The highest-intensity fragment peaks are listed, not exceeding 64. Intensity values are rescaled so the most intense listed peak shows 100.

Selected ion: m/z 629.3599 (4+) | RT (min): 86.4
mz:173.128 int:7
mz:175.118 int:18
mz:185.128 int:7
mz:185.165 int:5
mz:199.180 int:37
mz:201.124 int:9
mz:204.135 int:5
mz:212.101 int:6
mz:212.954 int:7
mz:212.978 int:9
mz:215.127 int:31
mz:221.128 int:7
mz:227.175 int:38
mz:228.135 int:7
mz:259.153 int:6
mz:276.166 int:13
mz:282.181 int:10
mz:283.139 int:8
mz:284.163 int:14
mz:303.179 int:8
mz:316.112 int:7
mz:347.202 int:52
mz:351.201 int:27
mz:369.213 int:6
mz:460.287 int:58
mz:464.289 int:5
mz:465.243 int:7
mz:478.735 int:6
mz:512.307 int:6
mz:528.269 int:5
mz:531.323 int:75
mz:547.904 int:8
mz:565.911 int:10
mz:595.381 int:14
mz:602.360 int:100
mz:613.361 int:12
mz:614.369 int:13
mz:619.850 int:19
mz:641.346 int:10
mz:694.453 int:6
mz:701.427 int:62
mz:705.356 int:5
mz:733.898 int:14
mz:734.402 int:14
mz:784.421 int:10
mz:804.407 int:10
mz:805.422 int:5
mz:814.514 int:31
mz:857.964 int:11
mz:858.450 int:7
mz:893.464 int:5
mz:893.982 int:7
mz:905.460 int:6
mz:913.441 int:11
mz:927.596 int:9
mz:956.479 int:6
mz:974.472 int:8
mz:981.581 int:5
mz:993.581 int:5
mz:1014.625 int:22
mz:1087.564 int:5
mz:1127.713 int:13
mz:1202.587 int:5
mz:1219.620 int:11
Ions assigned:
mz,ion
175.118,y1 +R
276.166,y2 +T
347.202,y3 +A
460.287,y4 +L
531.323,y5 +A
602.360,y6 +A
701.427,y7 +V
814.514,y8 +L
927.596,y9 +L
1014.625,y10 +S
1127.713,y11 +L
227.175,b2 +LL
512.307,b5 +VDA
641.346,b6 +E
804.407,b7 +Y
905.460,b8 +T
1219.620,b11 +SLN
974.472,b9-H2O
1087.564,b10-H2O
1202.587,b11-NH3
199.180,a2
173.128,int(SL-CO)
185.128,int(AL)
201.124,int(SL)
212.101,int(NP)
228.135,int(LN)
282.181,int(PAL)
283.139,int(NPA)
316.112,int(DAE)
369.213,int(PALS)
595.381,int(PALSLL)
Possible peptides:
1) LLVDAEYTSLNPALSLLVAALATR, 99%
Theoretical neutral mass: 2513.4105 Da
Mass error: +0.0 ppm
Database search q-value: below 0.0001
Source protein: Hydroxyproline dehydrogenase (PRODH2, A6QQ74)
Position in protein: 235-258
Measured neutral mass: 2513.410 Da
Residues the ladder does not order: V3-A5, S9-N11, P12-A13

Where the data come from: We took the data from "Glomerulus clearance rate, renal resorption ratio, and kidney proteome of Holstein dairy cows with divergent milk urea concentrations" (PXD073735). Derived from Bos taurus. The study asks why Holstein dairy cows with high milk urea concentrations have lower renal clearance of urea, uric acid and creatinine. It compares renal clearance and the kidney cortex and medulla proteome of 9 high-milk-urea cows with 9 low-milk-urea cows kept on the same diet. Recorded for this sample: strain: German Holstein; material: kidney cortex and medulla; medium: total mixed ration, 15% crude protein. Proteolysis was carried out with trypsin. For these measurements the instrument was Q Exactive HF.